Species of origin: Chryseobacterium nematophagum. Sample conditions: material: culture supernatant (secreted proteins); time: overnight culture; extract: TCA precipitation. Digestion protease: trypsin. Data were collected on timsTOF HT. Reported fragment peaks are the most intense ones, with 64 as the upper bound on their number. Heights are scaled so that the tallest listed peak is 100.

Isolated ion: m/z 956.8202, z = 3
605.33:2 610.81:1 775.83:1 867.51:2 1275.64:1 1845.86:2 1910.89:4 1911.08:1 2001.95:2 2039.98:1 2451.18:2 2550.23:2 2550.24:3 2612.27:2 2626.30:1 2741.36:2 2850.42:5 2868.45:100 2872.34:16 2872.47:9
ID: KKSQVEEYLDFYEGEGVQHIAVATK
Est. probability: 90%
Formula: C129H198N32O42
Monoisotopic mass: 2867.4341 Da
Precursor neutral mass: 2867.439 Da
Peaks accounted for:
precursor 2868.45
b(22) 2550.24
y(23) 2612.27
b(17) 2001.95
y(12)^2 605.33
y(8) 867.51
b(15) 1845.86
b(21) 2451.18
y(18) 2039.98
b(10)^2 610.81
b(22)^2 1275.64